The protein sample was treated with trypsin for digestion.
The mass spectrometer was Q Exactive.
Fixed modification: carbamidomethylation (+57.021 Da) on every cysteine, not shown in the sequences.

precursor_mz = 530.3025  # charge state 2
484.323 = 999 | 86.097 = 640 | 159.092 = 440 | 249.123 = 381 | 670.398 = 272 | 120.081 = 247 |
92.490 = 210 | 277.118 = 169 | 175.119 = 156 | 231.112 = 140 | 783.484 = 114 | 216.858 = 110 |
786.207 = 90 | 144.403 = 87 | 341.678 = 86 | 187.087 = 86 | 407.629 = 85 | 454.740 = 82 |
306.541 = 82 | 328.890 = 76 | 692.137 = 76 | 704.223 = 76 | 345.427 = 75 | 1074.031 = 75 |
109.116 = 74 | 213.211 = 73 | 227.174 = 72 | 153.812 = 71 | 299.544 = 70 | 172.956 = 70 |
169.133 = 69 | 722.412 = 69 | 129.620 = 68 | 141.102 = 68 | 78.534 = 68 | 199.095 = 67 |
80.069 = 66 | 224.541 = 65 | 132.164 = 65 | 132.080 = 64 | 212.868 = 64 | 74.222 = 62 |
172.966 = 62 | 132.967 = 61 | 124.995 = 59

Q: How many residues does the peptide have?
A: A total of 8 residues.

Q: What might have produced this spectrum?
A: EFLWPVLR [firm, 98%]

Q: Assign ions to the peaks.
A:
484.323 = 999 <y4> | 86.097 = 640 <immonium L/I> | 159.092 = 440 <immonium W> | 249.123 = 381 <a2> | 670.398 = 272 <y5> | 120.081 = 247 <immonium F> |
92.490 = 210 <?> | 277.118 = 169 <b2> | 175.119 = 156 <y1> | 231.112 = 140 <?> | 783.484 = 114 <y6> | 216.858 = 110 <?> |
786.207 = 90 <?> | 144.403 = 87 <?> | 341.678 = 86 <?> | 187.087 = 86 <?> | 407.629 = 85 <?> | 454.740 = 82 <?> |
306.541 = 82 <?> | 328.890 = 76 <?> | 692.137 = 76 <?> | 704.223 = 76 <?> | 345.427 = 75 <?> | 1074.031 = 75 <?> |
109.116 = 74 <?> | 213.211 = 73 <?> | 227.174 = 72 <?> | 153.812 = 71 <?> | 299.544 = 70 <?> | 172.956 = 70 <?> |
169.133 = 69 <?> | 722.412 = 69 <?> | 129.620 = 68 <?> | 141.102 = 68 <?> | 78.534 = 68 <?> | 199.095 = 67 <?> |
80.069 = 66 <?> | 224.541 = 65 <?> | 132.164 = 65 <?> | 132.080 = 64 <?> | 212.868 = 64 <?> | 74.222 = 62 <?> |
172.966 = 62 <?> | 132.967 = 61 <?> | 124.995 = 59 <?>

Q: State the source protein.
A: Inter-alpha-trypsin inhibitor heavy chain 3b, tandem duplicate 2 (itih3b.2, A0A671YDN4), residues 841 to 848.

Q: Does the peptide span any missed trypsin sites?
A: No missed sites.

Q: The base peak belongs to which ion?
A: The identity of the m/z 484.323 peak is y4: the last 4 residues (PVLR), charge 1+.